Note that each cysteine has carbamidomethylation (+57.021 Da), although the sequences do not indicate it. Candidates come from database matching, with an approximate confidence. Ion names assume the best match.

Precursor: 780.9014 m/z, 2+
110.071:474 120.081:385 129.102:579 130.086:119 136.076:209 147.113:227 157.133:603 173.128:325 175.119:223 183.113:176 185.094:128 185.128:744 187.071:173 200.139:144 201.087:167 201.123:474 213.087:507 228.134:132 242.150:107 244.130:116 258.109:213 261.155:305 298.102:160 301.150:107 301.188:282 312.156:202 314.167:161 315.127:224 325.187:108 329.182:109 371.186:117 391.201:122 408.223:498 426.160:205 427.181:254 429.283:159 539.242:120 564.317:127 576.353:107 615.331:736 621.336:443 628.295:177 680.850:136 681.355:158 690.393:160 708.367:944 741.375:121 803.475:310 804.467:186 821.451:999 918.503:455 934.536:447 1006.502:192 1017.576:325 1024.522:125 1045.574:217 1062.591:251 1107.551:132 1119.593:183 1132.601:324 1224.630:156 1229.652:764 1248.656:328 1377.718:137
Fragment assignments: [(120.081, "immonium F"), (129.102, "y1-H2O+"), (130.086, "y1-NH3+"), (147.113, "y1+"), (173.128, "a2+"), (183.113, "b2-H2O+"), (201.123, "b2+"), (301.188, "y3+"), (312.156, "internal PDV"), (427.181, "internal PDVD"), (429.283, "y4+"), (576.353, "y5+"), (615.331, "y11++"), (680.850, "y12++"), (681.355, "y12++ isotope"), (690.393, "y6+"), (803.475, "y7+"), (918.503, "y8+"), (1017.576, "y9+"), (1132.601, "y10+"), (1229.652, "y11+")]
Candidates, best first:
- ISMPDVDLNFKGPK, 90%
PTMs: none | Molecular formula: C70H113N17O21S | Theoretical neutral mass: 1559.8018 Da | Error: -8.7 ppm | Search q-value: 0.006 | Protein: AHNAK nucleoprotein (Ahnak, E9Q616) | Neutral mass: 1559.788 Da | Stretches of unproven order: I1-S2, G12-P13

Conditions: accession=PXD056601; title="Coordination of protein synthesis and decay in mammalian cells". This one is from Mus musculus. Proteolytic enzyme: trypsin. MS instrument: Orbitrap Exploris 480 | fragmentation: HCD.